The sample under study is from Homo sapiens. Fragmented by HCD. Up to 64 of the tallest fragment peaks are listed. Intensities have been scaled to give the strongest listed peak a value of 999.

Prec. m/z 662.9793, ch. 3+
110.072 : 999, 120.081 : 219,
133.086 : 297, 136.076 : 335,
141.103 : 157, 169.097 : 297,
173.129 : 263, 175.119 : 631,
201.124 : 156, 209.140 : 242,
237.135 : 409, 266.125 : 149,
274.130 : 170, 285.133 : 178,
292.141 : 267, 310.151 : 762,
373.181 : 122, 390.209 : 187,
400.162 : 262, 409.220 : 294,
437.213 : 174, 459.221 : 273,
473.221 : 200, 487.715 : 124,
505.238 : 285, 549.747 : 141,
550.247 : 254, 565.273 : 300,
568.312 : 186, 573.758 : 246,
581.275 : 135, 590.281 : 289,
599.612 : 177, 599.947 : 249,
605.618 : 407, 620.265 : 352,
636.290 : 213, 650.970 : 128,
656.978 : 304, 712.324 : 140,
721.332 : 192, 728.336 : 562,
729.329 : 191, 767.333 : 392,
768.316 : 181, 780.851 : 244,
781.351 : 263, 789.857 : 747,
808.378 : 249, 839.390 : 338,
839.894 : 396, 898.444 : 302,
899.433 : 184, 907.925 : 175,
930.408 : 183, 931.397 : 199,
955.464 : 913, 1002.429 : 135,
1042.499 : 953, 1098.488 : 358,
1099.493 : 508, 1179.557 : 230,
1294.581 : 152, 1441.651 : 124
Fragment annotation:
175.12: y(1) +R
437.21: y(3) +FD
565.27: y(4) +Q
728.34: y(5) +Y
898.44: y(7) +GL
955.46: y(8) +G
1042.50: y(9) +S
1179.56: y(10) +H
590.28: y(10)++
1294.58: y(11) +D
1441.65: y(12) +F
721.33: y(12)++
789.86: y(13)++ +H
839.39: y(14)++ +V
907.93: y(15)++ +H
605.62: y(15)+++
310.15: b(3) +ATH
409.22: b(4) +V
808.38: b(7) +HFD
473.22: b(8)++ +H
573.76: b(11)++ +SGG
581.28: y(10)-H2O++
712.32: y(12)-H2O++
780.85: y(13)-H2O++
781.35: y(13)-NH3++
292.14: b(3)-H2O
656.98: prec-H2O+++
209.14: internal HV-CO
237.14: internal HV
285.13: internal HF
400.16: internal HFD
110.07: imm(H)
120.08: imm(F)
136.08: imm(Y)
839.89: y(14)++ M+1
Best match: ATHVHFDHSGGLYQFDR
Match confidence: 99%
Runners-up: none
Mods: none | Chemical formula: C89H123N27O26 | Mass error: +1.4 ppm | Bonds covered: 14 of 16 | Source protein: Acyl-coenzyme A thioesterase MBLAC2 (MBLAC2, Q68D91) | Measured neutral mass: 1985.916 Da | Order taken from the database: A1-T2, F15-D16